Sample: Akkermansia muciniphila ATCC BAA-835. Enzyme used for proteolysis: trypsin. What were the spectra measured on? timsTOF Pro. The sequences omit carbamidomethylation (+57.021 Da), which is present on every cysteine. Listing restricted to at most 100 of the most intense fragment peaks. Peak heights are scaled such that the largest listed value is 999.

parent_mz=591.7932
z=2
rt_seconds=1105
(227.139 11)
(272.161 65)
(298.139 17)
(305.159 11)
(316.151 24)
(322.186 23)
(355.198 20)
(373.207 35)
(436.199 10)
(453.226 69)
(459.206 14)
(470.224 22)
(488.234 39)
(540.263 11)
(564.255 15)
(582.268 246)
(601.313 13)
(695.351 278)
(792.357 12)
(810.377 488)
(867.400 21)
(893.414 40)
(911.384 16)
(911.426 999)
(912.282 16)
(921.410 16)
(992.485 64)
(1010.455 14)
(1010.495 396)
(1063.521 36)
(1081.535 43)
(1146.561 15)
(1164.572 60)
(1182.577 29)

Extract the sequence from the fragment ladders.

Precursor m/z 591.7932 at 2+ works out to 1181.572 Da neutral mass.

y series, C-terminal residue first, counted from water plus a proton (19.018):
y2 322.186: +303.168 = possibly F + R
y3 453.226: +131.040 = M
y4 582.268: +129.042 = E
y5 695.351: +113.083 = L/I
y6 810.377: +115.026 = D
y7 911.426: +101.049 = T
y8 1010.495: +99.069 = V
y9 1081.535: +71.040 = A
From the last y ion to the whole peptide (MH+): 101.04 = T

b series, N-terminal residue first, counted from a proton (1.007):
b? 272.161: +271.154 = a gap, not read here
b? 373.207: +101.046 = T
b? 488.234: +115.027 = D
b? 601.313: +113.079 = L/I

These singly charged ions give only part of the sequence: TAVTDLEM[303.168]. Mass does not tell L from I, so L stands for either.

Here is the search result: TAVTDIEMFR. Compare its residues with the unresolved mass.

303.168: FR, 303.170 by calculation
Peptide mass: 1181.575 Da (calculated).

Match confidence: 0.99
Assigned peaks: b3 (272.161); VTD-H2O internal (298.139); y2-NH3 (305.159); VTD internal (316.151); y2 (322.186); b4-H2O (355.198); b4 (373.207); y3-NH3 (436.199); y3 (453.226); TDIE internal (459.206); b5-H2O (470.224); b5 (488.234); y4-H2O (564.255); y4 (582.268); b6 (601.313); y5 (695.351); y6 (810.377); y7-H2O (893.414); y7 (911.426); y8-H2O (992.485); y8 (1010.495); y9-H2O (1063.521); y9 (1081.535); p (1182.577)